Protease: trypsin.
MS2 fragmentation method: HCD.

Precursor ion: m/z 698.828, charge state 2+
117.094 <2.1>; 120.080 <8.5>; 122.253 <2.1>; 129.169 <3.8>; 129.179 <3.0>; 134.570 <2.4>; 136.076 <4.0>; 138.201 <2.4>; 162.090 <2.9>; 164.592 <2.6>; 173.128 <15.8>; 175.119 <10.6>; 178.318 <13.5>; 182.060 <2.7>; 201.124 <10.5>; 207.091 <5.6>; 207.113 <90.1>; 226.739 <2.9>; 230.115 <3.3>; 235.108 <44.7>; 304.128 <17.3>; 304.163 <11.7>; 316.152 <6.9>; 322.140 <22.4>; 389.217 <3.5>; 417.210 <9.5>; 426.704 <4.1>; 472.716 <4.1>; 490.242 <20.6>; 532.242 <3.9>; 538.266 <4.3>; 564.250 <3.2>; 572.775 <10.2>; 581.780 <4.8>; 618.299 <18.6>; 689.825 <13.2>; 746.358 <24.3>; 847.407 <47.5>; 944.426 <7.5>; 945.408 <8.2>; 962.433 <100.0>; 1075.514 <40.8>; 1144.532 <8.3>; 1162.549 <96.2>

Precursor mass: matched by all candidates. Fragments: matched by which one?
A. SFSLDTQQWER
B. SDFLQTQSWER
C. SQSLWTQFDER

A, that is, SFSLDTQQWER. Matching the b and y ions to the spectrum gives 13 for A, 3 for B and 2 for C.

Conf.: 99%
Identified fragments: 120.080 -> imm F | 173.128 -> internal-SL-CO | 175.119 -> y1 | 201.124 -> internal-SL | 207.113 -> a2 | 230.115 -> internal-TQ | 235.108 -> b2 | 304.128 -> b3-H2O | 304.163 -> y2 | 316.152 -> internal-SLD | 322.140 -> b3 | 417.210 -> b4-H2O | 472.716 -> y7-H2O++ | 490.242 -> y3 | 532.242 -> b5-H2O | 538.266 -> y8++ | 572.775 -> y9-H2O++ | 581.780 -> y9++ | 618.299 -> y4 | 689.825 -> precursor-H2O++ | 746.358 -> y5 | 847.407 -> y6 | 944.426 -> y7-H2O | 945.408 -> y7-NH3 | 962.433 -> y7 | 1075.514 -> y8 | 1144.532 -> y9-H2O | 1162.549 -> y9